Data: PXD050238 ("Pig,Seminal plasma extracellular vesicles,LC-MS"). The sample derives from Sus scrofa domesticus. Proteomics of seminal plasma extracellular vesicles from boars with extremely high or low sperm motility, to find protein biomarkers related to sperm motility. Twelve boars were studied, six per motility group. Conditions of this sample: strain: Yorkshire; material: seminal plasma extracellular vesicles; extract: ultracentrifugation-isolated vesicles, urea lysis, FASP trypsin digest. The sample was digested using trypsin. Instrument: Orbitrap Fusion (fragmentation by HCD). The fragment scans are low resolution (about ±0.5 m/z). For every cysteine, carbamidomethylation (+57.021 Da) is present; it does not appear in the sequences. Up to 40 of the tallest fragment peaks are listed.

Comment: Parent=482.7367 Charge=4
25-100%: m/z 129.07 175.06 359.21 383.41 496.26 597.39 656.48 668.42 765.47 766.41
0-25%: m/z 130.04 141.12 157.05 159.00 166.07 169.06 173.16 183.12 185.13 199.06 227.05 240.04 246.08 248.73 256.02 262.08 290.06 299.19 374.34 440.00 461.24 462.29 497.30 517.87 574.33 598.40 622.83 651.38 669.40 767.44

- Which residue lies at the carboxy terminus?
  It is arginine (R).

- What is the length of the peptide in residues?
  A total of 17 residues.

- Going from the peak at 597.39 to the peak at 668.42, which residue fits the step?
  Here the gap is 71.03, a match for alanine (A) with its residue mass of 71.04.

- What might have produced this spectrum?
  TCEKEEDSALPATHLAR, near certain, 99%

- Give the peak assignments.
  175.06 -> y1 +R; 246.08 -> y2 +A; 359.21 -> y3 +L; 496.26 -> y4 +H; 248.73 -> y4++; 597.39 -> y5 +T; 299.19 -> y5++; 668.42 -> y6 +A; 765.47 -> y7 +P; 383.41 -> y7++; 440.00 -> y8++ +L; 262.08 -> b2 +TC; 651.38 -> y6-NH3; 497.30 -> y4 13C; 598.40 -> y5 13C; 669.40 -> y6 13C; 766.41 -> y7 13C

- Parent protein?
  Granulin (A0A8D1EKT2), residues 599 to 615; the same sequence is also encoded elsewhere (other genes: 26).

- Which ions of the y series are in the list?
  y1, y2, y3, y4, y5, y6, y7 and y8.

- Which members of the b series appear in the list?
  b2.

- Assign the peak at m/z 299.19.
  m/z 299.19 represents y5++, namely the last 5 residues (THLAR), charge 2+.